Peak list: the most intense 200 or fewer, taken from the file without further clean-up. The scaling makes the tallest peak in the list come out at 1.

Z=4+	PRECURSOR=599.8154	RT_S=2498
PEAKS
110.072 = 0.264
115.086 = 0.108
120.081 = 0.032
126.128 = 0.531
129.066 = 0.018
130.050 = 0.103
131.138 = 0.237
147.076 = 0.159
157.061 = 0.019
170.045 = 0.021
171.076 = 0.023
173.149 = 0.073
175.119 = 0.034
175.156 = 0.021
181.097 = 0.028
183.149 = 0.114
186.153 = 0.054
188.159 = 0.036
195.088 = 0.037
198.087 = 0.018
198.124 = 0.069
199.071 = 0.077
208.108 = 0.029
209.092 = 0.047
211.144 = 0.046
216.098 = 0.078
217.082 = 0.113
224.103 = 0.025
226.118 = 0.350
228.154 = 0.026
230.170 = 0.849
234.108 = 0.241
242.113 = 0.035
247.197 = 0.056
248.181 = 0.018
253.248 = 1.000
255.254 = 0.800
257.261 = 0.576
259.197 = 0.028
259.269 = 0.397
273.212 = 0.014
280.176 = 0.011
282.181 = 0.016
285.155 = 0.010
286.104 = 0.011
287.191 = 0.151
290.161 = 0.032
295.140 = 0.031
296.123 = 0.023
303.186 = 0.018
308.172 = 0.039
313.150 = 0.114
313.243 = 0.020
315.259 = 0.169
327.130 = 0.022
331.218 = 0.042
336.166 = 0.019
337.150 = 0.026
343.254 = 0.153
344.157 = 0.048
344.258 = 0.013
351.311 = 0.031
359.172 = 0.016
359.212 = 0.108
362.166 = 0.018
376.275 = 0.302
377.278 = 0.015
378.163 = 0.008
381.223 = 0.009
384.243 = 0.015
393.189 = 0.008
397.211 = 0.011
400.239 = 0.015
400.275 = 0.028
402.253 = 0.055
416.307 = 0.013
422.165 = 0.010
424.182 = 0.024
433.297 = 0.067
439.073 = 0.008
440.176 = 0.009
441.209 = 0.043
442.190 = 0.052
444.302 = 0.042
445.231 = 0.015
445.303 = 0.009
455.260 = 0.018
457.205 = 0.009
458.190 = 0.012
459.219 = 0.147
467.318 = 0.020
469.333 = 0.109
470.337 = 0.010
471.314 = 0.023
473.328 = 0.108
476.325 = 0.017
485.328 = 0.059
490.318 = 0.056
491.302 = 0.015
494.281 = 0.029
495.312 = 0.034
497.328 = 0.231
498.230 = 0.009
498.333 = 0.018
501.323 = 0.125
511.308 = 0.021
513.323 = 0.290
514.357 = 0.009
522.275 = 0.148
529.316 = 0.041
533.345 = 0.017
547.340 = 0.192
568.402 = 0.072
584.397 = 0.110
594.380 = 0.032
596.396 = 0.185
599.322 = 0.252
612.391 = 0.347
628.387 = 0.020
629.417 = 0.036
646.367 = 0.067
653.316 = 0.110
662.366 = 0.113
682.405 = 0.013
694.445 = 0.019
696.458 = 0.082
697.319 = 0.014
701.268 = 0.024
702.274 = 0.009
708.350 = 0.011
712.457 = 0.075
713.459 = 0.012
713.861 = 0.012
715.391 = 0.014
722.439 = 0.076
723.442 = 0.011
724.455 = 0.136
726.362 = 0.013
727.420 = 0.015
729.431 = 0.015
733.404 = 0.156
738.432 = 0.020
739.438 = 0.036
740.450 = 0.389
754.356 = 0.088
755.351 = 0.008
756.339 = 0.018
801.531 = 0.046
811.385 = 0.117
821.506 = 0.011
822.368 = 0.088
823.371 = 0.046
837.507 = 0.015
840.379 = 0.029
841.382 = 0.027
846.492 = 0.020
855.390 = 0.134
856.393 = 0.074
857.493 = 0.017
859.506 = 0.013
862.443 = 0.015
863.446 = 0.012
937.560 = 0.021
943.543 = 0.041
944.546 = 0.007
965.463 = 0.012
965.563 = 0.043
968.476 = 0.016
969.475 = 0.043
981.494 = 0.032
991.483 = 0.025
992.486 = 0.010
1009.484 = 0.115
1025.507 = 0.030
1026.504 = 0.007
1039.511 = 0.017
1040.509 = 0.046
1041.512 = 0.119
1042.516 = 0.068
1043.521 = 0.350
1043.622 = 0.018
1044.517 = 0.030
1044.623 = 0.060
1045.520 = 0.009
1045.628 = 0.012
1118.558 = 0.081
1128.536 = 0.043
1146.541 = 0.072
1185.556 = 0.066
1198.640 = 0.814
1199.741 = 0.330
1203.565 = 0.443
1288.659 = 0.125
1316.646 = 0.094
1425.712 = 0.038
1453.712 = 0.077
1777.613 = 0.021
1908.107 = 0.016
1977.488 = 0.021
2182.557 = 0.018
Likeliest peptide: (tmt)-EYMTGPTHGIHPLAN(deam)GGGK(tmt) (confident, 99%)
Elemental formula: C100[13C]8H168N26[15N]2O31S
Precursor mass error: -1.5 ppm
Share of listed intensity explained: 27%
Bonds covered: 16 of 18
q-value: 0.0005
Taxon: Pisum sativum
Precursor neutral mass: 2395.232 Da
Marked peaks:
y1: 376.28
y2: 433.30
y3: 490.32
y4: 547.34
y5: 662.37
y6: 733.40
y7: 846.49
y8: 943.54
b1: 359.21
b2: 522.28
b3: 653.32
b5: 811.39
b7: 1009.48
b8: 1146.54
b9: 1203.57
b10: 1316.65
b11: 1453.71
b7-H2O: 991.48
b8-H2O: 1128.54
b9-H2O: 1185.56
a1: 331.22
a2: 494.28
a7: 981.49
a10: 1288.66
a11: 1425.71
imm(H): 110.07
tag ion: 230.17
tag reporter: 126.13
tag reporter: 131.14
y1 13C: 377.28
y8 13C: 944.55
b7-H2O 13C: 992.49

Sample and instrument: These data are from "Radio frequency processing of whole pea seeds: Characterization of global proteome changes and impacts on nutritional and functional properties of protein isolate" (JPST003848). The biological material was derived from Lathyrus oleraceus subsp. oleraceus. Conditions of this sample: material: seed protein isolate. The peptides come from proteins digested with trypsin. Note that the instrument was Q Exactive.